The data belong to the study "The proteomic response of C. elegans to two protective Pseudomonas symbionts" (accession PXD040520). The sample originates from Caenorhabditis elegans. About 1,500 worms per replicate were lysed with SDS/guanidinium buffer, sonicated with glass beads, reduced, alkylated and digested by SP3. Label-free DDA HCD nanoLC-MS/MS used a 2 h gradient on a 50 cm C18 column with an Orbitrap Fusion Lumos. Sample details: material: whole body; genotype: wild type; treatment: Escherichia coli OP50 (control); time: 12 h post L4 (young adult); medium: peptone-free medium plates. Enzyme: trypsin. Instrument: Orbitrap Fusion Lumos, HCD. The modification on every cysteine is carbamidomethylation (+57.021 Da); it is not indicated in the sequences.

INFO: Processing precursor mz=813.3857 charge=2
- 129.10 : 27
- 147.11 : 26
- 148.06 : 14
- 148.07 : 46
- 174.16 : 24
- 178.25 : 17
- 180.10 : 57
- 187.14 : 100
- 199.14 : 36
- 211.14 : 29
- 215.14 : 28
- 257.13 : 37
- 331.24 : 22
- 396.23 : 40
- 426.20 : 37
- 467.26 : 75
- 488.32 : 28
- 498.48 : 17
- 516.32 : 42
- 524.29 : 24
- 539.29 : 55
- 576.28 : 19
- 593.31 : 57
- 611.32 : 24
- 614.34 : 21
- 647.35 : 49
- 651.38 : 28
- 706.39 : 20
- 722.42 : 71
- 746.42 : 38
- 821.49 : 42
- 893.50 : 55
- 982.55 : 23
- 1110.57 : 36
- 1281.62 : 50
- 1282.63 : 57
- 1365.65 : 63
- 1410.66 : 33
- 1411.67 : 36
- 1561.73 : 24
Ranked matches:
  LM(ox)DNDQFVMGQALK | confident
Elemental formula: C69H112N18O23S2 | Monoisotopic mass: 1624.7589 Da | Precursor mass error: -1.3 ppm | Share of listed intensity explained: 19% | Cleavages seen: 6 of 13 | From protein: Alkyldihydroxyacetonephosphate synthase (ads-1, O45218) | Species: Caenorhabditis elegans | Measured neutral mass: 1624.757 Da
Ions assigned: y12 (1365.65) | y8 (893.50) | y6 (647.35) | y5 (516.32) | y1-H2O (129.10) | y1 (147.11) | y3 (331.24)